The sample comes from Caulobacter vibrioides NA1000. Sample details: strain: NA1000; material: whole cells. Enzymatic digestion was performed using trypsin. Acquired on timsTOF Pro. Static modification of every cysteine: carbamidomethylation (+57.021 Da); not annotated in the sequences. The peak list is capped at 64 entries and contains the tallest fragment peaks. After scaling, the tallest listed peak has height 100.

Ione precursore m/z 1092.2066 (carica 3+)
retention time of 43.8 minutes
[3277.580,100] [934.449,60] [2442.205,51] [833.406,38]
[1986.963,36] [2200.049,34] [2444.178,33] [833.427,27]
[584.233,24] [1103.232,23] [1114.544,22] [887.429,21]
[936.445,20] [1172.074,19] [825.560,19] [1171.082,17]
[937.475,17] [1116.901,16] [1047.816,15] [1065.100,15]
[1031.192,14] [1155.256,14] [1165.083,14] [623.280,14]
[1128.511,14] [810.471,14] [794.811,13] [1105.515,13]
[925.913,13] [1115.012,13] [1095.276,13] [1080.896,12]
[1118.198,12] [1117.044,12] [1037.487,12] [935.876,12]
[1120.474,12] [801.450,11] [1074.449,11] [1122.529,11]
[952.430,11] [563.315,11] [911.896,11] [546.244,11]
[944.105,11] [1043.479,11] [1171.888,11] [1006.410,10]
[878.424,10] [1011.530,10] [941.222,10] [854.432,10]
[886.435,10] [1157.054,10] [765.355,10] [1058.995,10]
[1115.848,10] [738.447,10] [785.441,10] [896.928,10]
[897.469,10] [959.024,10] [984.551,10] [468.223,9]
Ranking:
1. LREGVEMIM(ox)PGDNAELDVELITPIAM(ox)EEK	0.50
2. LREGVEM(ox)IMPGDNAELDVELITPIAM(ox)EEK	0.40
Too few site-determining ions to place the modification firmly.
Protein: Elongation factor Tu (tufA, Q99QM0) | Residues: 346-374 | Taxon: Caulobacter vibrioides | Neutral mass: 3273.598 Da
Peak annotations (top candidate):
int PGDNAE 584.233
y5 623.280
b14 2+ 765.355
y7 833.406
b16 2+ 886.435
y8 934.449
b9-CH4SO 1011.530
y19-NH3 2+ 1043.479
b20-H2O 2+ 1105.515
b20 2+ 1114.544
b21 2+ 1171.082
y20 2200.049
b22 2442.205